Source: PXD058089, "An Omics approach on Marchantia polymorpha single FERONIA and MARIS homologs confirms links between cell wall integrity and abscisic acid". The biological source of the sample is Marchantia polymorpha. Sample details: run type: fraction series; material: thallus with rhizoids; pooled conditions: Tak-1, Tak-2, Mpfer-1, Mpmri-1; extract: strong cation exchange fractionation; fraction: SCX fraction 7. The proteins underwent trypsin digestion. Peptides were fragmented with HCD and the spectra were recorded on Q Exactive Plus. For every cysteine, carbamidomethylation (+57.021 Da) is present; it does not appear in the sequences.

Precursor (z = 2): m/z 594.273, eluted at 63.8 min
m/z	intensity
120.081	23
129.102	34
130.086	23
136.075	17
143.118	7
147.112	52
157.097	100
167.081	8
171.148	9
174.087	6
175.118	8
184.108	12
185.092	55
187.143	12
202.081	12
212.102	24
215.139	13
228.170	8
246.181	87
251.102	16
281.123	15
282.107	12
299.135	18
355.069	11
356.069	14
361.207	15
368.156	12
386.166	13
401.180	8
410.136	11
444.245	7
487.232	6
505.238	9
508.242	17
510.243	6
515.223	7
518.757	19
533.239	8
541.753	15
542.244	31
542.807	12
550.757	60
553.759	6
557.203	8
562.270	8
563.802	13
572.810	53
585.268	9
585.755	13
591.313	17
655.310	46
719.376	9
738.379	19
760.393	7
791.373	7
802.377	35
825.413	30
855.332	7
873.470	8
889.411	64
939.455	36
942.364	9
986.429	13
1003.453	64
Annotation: 147.112 is y1+ +K; 246.181 is y2+ +V; 361.207 is y3+ +D; 508.242 is y4+ +M(+15.99); 655.310 is y5+ +F; 802.377 is y6+ +F; 889.411 is y7+ +S; 1003.453 is y8+ +N; 550.757 is y9++ +P; 185.092 is b2+ +SP; 299.135 is b3+ +N; 386.166 is b4+ +S; 533.239 is b5+ +F; 942.364 is b8+ +FM(+15.99)D; 129.102 is y1-H2O+; 130.086 is y1-NH3+; 228.170 is y2-H2O+; 444.245 is y4-CH4SO+; 591.313 is y5-CH4SO+; 738.379 is y6-CH4SO+; 825.413 is y7-CH4SO+; 939.455 is y8-CH4SO+; 986.429 is y8-NH3+; 518.757 is y9-CH4SO++; 541.753 is y9-H2O++; 542.244 is y9-NH3++; 167.081 is b2-H2O+; 281.123 is b3-H2O+; 282.107 is b3-NH3+; 368.156 is b4-H2O+; 515.223 is b5-H2O+; 157.097 is a2+; 505.238 is a5+; 562.270 is precursor-CH4SO++; 585.268 is precursor-H2O++; 585.755 is precursor-NH3++; 174.087 is internal-NS-CO; 184.108 is internal-PN-CO; 202.081 is internal-NS; 212.102 is internal-PN; 410.136 is internal-FM(+15.99)D; 557.203 is internal-FFM(+15.99)D; 120.081 is immonium F
Best hit: SPNSFFM(+15.99)DVK
Conf.: 99%
Modifications: oxidation on M7 | Share of listed intensity explained: 81% | Bonds covered: 9 of 9 | Neutral mass: 1186.531 Da | Cleavage: one end was not made by the enzyme